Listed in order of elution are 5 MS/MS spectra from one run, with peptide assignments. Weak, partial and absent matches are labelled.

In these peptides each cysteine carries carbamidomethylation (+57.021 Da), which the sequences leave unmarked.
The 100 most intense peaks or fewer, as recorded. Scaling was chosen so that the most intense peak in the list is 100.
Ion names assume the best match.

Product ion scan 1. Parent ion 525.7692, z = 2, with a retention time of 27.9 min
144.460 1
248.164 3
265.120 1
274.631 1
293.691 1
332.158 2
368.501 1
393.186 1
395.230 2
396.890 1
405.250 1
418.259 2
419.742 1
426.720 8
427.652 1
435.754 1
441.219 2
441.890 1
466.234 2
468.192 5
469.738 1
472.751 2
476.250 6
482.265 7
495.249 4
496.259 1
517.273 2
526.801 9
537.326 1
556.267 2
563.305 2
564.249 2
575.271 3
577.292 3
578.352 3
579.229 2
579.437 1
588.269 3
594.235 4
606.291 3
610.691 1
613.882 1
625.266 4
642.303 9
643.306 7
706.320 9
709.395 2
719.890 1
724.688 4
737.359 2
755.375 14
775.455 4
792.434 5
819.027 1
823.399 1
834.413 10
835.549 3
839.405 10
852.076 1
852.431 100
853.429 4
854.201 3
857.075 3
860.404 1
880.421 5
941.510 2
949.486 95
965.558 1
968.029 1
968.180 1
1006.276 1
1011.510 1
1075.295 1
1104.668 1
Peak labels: 248.164 is y2; 395.230 is y3; 426.720 is y7++; 466.234 is y8-H2O++; 482.265 is y4; 625.266 is y5-NH3; 642.303 is y5; 643.306 is y5 13C; 737.359 is y6-H2O; 755.375 is y6; 834.413 is y7-H2O; 852.431 is y7; 853.429 is y7 13C; 949.486 is y8
Best hit: TPPICSFTK [99%]
PTMs: only the fixed ones; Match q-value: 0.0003; Protein match: Complement factor H-related protein 5 (CFHR5, Q9BXR6)

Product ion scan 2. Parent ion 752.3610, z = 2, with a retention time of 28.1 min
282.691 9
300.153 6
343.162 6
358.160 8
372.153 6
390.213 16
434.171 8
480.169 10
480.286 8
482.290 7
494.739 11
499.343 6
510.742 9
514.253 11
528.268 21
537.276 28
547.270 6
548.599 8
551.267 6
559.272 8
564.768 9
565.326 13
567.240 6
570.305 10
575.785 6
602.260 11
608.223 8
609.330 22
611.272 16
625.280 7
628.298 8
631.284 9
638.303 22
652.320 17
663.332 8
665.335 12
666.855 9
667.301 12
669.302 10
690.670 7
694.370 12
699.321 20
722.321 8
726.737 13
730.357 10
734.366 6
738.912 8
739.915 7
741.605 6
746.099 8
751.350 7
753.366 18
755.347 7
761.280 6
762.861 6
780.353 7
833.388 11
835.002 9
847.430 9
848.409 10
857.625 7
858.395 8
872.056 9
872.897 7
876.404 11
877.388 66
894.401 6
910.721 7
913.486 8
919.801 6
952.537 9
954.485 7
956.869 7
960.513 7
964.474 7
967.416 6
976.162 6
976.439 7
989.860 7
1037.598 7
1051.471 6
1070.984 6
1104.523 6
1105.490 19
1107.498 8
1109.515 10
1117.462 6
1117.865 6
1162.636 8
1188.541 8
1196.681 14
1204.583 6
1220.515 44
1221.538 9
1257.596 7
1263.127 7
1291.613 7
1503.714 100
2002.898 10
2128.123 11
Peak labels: 358.160 is int(IDE); 390.213 is y3; 528.268 is b5; 537.276 is y4; 602.260 is y10-NH3++; 609.330 is b6-H2O; 667.301 is y11++; 780.353 is y6; 877.388 is y7; 967.416 is b9; 976.439 is y8; 1105.490 is y9; 1220.515 is y10
Best hit: GLIDEVN(-nh3)QDFTNR [65%]; or GLIDEVNQ(-nh3)DFTNR [5%]

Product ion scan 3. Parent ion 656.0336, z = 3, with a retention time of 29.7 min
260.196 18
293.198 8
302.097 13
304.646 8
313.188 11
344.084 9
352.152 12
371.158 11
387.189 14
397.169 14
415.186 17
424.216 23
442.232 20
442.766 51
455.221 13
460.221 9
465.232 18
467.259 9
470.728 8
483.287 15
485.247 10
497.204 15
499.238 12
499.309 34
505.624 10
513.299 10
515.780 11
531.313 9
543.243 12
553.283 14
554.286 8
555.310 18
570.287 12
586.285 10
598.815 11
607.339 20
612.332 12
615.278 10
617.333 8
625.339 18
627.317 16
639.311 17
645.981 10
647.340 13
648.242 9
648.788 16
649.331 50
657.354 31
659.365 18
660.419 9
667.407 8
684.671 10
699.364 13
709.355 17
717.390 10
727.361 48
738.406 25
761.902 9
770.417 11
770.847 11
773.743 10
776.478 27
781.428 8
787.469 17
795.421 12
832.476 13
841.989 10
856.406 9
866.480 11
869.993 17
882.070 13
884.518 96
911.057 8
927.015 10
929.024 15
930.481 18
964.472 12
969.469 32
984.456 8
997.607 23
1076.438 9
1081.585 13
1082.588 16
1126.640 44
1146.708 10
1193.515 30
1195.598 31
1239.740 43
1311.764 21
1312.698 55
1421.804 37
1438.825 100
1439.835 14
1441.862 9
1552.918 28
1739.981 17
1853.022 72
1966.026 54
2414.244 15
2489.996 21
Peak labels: 260.196 is y2; 302.097 is int(N(deam)GE); 313.188 is int(IQA); 387.189 is a4; 397.169 is b4-H2O; 415.186 is b4; 442.232 is int(EIQA); 442.766 is y8++; 499.309 is y9++; 513.299 is y5-H2O; 531.313 is y5; 555.310 is y10-NH3++; 639.311 is b6-NH3; 709.355 is b7-H2O; 727.361 is b7; 787.469 is y7; 832.476 is y15-NH3++; 884.518 is y8; 927.015 is y17++; 997.607 is y9; 1082.588 is b10; 1126.640 is y10; 1239.740 is y11; 1421.804 is y13-NH3; 1438.825 is y13; 1439.835 is y13 13C; 1853.022 is y17
Best hit: LN(deam)GEIQALELPQKAEALK [98%]
PTMs: deamidation on N2; Protein match: Apolipoprotein B-100 (APOB, P04114)

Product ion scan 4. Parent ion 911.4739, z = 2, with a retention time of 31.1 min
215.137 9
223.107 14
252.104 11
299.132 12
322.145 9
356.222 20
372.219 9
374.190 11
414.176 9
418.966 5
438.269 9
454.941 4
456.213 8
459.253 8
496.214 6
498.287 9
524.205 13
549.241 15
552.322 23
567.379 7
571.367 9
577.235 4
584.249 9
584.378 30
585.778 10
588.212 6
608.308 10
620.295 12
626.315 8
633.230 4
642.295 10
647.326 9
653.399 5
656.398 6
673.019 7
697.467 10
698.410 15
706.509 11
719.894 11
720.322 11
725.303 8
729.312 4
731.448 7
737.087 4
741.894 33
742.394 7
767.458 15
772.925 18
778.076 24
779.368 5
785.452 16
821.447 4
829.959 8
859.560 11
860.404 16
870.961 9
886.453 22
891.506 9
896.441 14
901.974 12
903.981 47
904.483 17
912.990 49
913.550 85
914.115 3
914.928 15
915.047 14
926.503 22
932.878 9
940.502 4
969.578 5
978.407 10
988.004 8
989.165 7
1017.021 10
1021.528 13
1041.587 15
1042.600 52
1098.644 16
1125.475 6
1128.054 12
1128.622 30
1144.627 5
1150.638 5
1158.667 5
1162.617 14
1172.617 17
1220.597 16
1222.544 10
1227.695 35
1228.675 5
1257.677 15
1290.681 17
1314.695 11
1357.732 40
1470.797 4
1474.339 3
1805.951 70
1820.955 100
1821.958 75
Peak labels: none made
Best hit: no peptide assigned

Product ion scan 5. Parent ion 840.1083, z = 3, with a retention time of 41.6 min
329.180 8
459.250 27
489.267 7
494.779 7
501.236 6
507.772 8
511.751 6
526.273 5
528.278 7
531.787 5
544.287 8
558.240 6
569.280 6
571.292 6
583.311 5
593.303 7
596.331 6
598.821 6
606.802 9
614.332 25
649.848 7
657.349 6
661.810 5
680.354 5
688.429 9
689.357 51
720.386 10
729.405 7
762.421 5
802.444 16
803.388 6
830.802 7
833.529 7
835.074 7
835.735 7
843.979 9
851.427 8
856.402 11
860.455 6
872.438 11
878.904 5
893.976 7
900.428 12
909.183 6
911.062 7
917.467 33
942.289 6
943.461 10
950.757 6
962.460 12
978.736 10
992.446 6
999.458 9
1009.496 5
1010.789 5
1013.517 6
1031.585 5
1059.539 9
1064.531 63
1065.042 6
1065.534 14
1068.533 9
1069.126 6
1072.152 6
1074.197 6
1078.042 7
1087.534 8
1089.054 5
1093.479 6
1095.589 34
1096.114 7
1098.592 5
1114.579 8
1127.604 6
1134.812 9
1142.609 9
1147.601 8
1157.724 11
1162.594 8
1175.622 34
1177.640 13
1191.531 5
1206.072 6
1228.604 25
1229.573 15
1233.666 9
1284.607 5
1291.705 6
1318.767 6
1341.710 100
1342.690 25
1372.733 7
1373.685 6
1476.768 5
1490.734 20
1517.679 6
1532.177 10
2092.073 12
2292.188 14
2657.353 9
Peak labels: 329.180 is b3; 571.292 is y5-NH3; 689.357 is y6; 729.405 is y13-H2O++; 802.444 is y7; 872.438 is y16-H2O++; 900.428 is y8-NH3; 917.467 is y8; 1064.531 is y9; 1065.534 is y9 13C; 1095.589 is y20++; 1114.579 is b11; 1177.640 is y10; 1228.604 is b12; 1341.710 is b13
Best hit: (carb)-AITPPHPASQANIIFDITEGNLR [30%]

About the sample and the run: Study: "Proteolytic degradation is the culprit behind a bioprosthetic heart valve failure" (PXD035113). The sample derives from Homo sapiens. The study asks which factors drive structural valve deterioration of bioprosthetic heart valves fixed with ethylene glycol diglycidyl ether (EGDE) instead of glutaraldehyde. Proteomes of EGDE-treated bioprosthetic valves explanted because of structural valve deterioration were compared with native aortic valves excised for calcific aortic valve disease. Proteins were digested with trypsin. What were the spectra measured on? maXis.